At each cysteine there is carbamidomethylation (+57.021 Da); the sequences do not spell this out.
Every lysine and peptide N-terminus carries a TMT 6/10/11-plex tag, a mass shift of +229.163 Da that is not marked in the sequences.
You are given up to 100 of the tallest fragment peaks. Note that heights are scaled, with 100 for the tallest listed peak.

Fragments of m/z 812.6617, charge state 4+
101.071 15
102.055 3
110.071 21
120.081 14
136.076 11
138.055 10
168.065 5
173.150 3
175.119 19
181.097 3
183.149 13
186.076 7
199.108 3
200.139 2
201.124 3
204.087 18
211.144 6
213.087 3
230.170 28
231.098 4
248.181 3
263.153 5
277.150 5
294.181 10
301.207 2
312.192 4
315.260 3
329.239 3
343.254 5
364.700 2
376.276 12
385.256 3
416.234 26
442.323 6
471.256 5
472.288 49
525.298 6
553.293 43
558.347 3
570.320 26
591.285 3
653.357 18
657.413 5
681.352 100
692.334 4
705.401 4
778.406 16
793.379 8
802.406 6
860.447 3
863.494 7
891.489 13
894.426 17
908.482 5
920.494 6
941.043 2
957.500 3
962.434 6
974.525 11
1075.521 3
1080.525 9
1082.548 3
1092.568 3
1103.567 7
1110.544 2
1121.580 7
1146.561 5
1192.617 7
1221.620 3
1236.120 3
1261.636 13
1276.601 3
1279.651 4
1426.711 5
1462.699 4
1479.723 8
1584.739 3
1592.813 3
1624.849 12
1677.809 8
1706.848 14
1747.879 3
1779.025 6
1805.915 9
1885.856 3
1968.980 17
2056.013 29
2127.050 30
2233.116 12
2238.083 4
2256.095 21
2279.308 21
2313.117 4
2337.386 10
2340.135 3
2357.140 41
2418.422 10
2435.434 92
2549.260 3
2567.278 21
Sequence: unidentified
Observed mass: 3246.618 Da

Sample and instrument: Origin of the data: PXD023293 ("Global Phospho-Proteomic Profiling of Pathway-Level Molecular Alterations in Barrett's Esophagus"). The sample was taken from Homo sapiens. Recorded for this sample: material: esophageal biopsy; multiplexed: Barrett's esophagus, paired adjacent normal and non-Barrett's control biopsies. Enzymatic digestion was performed using trypsin. MS used: Q Exactive HF-X. Note that fragments of known charge are reported as if singly charged.